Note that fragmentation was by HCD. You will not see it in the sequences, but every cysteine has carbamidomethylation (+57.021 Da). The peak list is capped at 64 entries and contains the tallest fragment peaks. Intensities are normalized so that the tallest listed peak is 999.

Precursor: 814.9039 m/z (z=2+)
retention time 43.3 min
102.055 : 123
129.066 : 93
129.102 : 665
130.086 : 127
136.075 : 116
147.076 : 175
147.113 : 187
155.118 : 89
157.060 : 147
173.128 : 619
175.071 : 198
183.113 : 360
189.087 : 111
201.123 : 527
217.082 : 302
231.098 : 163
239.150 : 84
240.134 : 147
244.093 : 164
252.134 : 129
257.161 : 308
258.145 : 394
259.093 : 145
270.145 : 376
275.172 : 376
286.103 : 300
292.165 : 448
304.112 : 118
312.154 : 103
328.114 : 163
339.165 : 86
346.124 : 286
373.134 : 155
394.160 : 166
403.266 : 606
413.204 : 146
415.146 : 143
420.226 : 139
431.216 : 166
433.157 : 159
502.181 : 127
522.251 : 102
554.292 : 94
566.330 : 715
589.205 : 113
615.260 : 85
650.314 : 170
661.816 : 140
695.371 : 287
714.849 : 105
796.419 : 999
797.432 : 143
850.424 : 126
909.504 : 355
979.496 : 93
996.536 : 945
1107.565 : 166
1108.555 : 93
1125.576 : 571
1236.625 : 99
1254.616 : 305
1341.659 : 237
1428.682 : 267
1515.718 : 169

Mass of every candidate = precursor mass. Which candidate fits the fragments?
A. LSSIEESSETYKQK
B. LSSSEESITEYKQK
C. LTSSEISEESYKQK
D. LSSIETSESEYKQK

Choose B, LSSSEESITEYKQK.

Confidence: 0.99
Peak annotations: {"y1": 147.113, "y2": 275.172, "y3": 403.266, "y4": 566.330, "y5": 695.371, "y6": 796.419, "y7": 909.504, "y8": 996.536, "y9": 1125.576, "y10": 1254.616, "y11": 1341.659, "y12": 1428.682, "y12++": 714.849, "y13": 1515.718, "b2": 201.123, "y1-H2O": 129.102, "y1-NH3": 130.086, "y2-H2O": 257.161, "y2-NH3": 258.145, "y9-H2O": 1107.565, "y9-NH3": 1108.555, "y9-H2O++": 554.292, "b2-H2O": 183.113, "b3-H2O": 270.145, "b6-H2O": 615.260, "a2": 173.128, "int. SS-CO": 147.076, "int. SS-H2O": 157.060, "int. SS": 175.071, "int. SE-CO": 189.087, "int. SE": 217.082, "int. TE": 231.098, "int. EE": 259.093, "int. SSE-H2O": 286.103, "int. YK": 292.165, "int. SSE": 304.112, "int. SEE-H2O": 328.114, "int. SEE": 346.124, "int. TEY": 394.160, "int. YKQ": 420.226, "int. ESIT": 431.216, "int. SSEE": 433.157, "immonium E": 102.055, "immonium Y": 136.075}